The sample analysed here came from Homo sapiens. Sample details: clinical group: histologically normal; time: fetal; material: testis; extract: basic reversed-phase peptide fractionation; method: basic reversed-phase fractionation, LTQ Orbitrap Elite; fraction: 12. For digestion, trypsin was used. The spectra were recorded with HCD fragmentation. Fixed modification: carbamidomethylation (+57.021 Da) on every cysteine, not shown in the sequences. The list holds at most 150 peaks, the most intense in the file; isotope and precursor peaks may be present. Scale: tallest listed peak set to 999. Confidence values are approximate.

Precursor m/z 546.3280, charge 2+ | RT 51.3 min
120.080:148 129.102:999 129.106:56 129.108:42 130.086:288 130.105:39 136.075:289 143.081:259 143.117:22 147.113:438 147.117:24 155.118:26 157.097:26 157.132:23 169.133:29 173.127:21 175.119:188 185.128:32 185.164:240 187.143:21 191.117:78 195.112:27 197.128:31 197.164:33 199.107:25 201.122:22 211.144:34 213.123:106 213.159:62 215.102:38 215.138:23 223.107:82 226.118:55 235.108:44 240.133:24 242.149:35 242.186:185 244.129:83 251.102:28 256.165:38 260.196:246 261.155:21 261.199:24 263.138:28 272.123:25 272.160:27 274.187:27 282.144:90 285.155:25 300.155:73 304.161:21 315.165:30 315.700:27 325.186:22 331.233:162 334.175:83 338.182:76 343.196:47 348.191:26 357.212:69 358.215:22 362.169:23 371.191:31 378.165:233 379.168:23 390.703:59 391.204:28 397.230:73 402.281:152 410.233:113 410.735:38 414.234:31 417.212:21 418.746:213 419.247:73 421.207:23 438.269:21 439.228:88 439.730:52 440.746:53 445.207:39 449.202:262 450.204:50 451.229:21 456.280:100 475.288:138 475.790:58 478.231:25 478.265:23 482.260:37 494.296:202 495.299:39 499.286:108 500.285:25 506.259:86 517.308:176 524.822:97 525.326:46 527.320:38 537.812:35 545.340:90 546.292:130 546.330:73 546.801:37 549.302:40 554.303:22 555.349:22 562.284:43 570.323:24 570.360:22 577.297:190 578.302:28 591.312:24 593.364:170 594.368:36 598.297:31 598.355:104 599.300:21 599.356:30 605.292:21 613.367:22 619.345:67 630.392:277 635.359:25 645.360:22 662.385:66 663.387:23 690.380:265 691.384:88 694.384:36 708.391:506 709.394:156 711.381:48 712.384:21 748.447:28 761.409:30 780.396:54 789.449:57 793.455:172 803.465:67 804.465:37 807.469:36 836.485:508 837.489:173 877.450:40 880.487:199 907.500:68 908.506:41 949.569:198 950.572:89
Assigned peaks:
147.11 → y1 +K
260.20 → y2 +L
331.23 → y3 +A
494.30 → y4 +Y
593.36 → y5 +V
708.39 → y6 +D
836.49 → y7 +K
418.75 → y7++
949.57 → y8 +L
475.29 → y8++
143.08 → b1 +(carb)-V
256.17 → b2 +L
499.29 → b4 +KD
598.36 → b5 +V
129.10 → y1-H2O
130.09 → y1-NH3
242.19 → y2-H2O
690.38 → y6-H2O
410.23 → y7-NH3++
482.26 → b4-NH3
570.36 → a5
537.81 → precursor-NH3++
334.18 → internal-VYA
343.20 → internal-KDV
348.19 → internal-YAL
357.21 → internal-LKD
378.17 → internal-DVY
449.20 → internal-DVYA
456.28 → internal-LKDV
506.26 → internal-KDVY
136.08 → immonium Y
261.20 → y2 isotope
358.22 → internal-LKD isotope
379.17 → internal-DVY isotope
410.74 → y7-NH3++ isotope
419.25 → y7++ isotope
450.20 → internal-DVYA isotope
475.79 → y8++ isotope
495.30 → y4 isotope
500.29 → b4 isotope
594.37 → y5 isotope
599.36 → b5 isotope
691.38 → y6-H2O isotope
709.39 → y6 isotope
837.49 → y7 isotope
950.57 → y8 isotope
Peptide call: (carb)-VLKDVYALK
Chance of being right: 0.99
Chemical formula: C51H86N12O14 | Theoretical neutral mass: 1090.6386 Da | Precursor error: +2.6 ppm | Explained intensity: 57% | Cleavages seen: 8 of 8 | From protein: Ribosome production factor 2 homolog (RPF2, Q9H7B2) | Protein's organism: Homo sapiens